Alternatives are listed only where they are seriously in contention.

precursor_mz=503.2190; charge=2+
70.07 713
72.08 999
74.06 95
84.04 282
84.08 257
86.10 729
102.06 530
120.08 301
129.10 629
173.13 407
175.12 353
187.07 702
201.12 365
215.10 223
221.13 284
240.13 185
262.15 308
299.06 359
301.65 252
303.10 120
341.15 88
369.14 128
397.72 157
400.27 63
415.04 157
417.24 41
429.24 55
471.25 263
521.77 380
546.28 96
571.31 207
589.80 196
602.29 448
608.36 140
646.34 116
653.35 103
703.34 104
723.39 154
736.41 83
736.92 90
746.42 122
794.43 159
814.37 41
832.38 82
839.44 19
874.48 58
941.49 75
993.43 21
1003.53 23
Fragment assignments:
70.07,imm P
74.06,imm T
84.04,imm E-H2O
102.06,imm E
175.12,y1
262.15,y2
301.65,y5(2+)
303.10,b2
341.15,PQD internal
602.29,y5
703.34,y6
814.37,y7-H2O
832.38,y7
Hits:
1. (ac)-METPQDSR | 99%
Modified residues: acetylation on the N-terminus
Share of listed intensity explained: 29%
Backbone bonds with an ion: 5 of 7
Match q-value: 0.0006

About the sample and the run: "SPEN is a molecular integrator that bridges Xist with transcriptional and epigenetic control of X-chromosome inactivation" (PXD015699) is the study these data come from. Sample from Mus musculus. Sample conditions: material: nuclear extract; extract: GFP-trap immunoprecipitate. The proteins were cleaved with trypsin. Spectra from Q Exactive HF-X, fragmentation method HCD.